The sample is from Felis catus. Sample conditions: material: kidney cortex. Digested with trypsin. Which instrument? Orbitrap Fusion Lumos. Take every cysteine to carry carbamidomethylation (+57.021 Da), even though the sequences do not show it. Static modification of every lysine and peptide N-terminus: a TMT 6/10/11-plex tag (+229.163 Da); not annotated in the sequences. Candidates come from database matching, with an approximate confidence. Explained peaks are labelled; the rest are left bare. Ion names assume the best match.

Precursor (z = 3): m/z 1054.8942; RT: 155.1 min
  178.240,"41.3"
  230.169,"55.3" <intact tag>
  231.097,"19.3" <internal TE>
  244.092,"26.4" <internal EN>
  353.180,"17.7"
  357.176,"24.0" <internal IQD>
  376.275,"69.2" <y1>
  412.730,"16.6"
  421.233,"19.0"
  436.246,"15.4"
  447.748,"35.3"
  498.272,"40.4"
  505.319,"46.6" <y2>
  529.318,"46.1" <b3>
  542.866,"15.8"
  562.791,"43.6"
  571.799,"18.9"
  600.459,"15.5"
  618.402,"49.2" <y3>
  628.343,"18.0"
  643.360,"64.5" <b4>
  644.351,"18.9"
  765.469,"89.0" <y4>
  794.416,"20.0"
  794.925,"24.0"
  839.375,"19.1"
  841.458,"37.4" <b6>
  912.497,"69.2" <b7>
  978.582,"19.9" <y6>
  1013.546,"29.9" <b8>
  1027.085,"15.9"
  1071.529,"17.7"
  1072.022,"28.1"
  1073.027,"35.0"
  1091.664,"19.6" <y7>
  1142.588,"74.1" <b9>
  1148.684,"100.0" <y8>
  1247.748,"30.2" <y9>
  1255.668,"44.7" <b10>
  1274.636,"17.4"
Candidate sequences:
* AVENPTATEIQDVCSAVGLNVFLEK: very high, 99%
Calculated mass: 3161.6684 Da
Precursor error: -2.4 ppm
Bonds covered: 15 of 24
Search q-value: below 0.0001
Species: Felis catus
Observed mass: 3161.661 Da